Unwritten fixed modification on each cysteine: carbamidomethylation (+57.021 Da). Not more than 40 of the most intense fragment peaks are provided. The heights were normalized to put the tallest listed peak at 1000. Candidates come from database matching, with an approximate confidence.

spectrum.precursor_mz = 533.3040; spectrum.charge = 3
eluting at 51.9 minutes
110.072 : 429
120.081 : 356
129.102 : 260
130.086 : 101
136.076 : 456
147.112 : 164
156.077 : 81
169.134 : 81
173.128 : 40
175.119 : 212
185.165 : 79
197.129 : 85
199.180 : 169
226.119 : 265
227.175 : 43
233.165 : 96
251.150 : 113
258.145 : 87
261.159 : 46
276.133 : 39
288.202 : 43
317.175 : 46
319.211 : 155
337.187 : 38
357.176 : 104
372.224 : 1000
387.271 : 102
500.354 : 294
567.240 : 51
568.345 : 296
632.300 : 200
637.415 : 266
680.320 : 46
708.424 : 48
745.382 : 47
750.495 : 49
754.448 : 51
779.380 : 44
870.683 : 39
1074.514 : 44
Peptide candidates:
- IFQNELVSVPVPQK (99%)
Cleavages seen: 7 of 13; Protein: acetyl-CoA C-acetyltransferase (LOC726218, A0A7M7MX98); Position in protein: 215-228; Neutral mass: 1596.890 Da; Stretches of unproven order: I1-F2, Q3-E5, S8-V9, P10-V11, P12-Q13
Peak annotations:
| m/z | ion |
|---|---|
| 147.112 | y1 |
| 372.224 | y3 |
| 568.345 | y5 |
| 754.448 | y7 |
| 261.159 | b2 |
| 632.300 | b5 |
| 745.382 | b6 |
| 129.102 | y1-H2O |
| 130.086 | y1-NH3 |
| 258.145 | y2-NH3 |
| 233.165 | a2 |
| 357.176 | internal-NEL |
| 120.081 | imm(F) |

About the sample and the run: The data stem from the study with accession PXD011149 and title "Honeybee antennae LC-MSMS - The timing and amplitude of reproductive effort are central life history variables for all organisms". The sample material stems from Apis mellifera. Proteolysis: trypsin. Note that the instrument was Q Exactive.